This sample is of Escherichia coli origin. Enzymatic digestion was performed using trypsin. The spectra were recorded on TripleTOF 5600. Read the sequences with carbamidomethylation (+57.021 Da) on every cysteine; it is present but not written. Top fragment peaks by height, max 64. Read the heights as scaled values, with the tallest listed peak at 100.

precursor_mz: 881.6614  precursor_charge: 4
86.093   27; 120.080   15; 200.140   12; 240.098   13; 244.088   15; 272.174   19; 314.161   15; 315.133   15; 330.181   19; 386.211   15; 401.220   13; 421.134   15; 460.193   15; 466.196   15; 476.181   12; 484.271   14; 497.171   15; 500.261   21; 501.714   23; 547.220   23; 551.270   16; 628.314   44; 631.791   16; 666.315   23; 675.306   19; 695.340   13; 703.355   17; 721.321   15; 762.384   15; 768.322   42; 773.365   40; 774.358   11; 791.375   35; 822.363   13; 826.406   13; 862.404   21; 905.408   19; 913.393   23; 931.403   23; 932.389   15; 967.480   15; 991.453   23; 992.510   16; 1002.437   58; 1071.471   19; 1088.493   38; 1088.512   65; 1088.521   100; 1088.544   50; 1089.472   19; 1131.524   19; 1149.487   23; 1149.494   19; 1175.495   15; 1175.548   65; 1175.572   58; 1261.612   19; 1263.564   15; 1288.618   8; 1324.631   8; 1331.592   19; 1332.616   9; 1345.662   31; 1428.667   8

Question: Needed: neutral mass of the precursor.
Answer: It is 3522.616 Da, since (m/z − 1.00728) × 4 gives that value.

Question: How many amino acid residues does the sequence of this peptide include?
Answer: Length: 32 residues.

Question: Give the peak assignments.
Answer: 272.174 = y2 +PR; 386.211 = y3 +N; 500.261 = y4 +N; 628.314 = y5 +Q; 791.375 = y6 +Y; 862.404 = y7 +A; 991.453 = y8 +E; 1088.512 = y9 +P; 1175.548 = y10 +S; 1288.618 = y11 +L; 1345.662 = y12 +G; 1131.524 = y21(2+); 1261.612 = y23(2+) +FL; 497.171 = b4; 768.322 = b7 +ASI; 931.403 = b8 +Y; 1002.437 = b9 +A; 1149.494 = b10 +F; 774.358 = y6-NH3; 1071.471 = y9-NH3; 913.393 = b8-H2O; 1331.592 = b12-H2O; 476.181 = int. SMEQ; 120.080 = imm. F

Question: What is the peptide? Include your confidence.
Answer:
* FM(+15.99)SDASIYAFLSMEQAIADAGLSPEAYQNNPR, 99%

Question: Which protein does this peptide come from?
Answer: 3-oxoacyl-[acyl-carrier-protein] synthase 1 (fabB, P0A953), residues 67 to 98.

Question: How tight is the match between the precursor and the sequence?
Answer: Against the calculated m/z of 881.6591, the error is +2.6 ppm.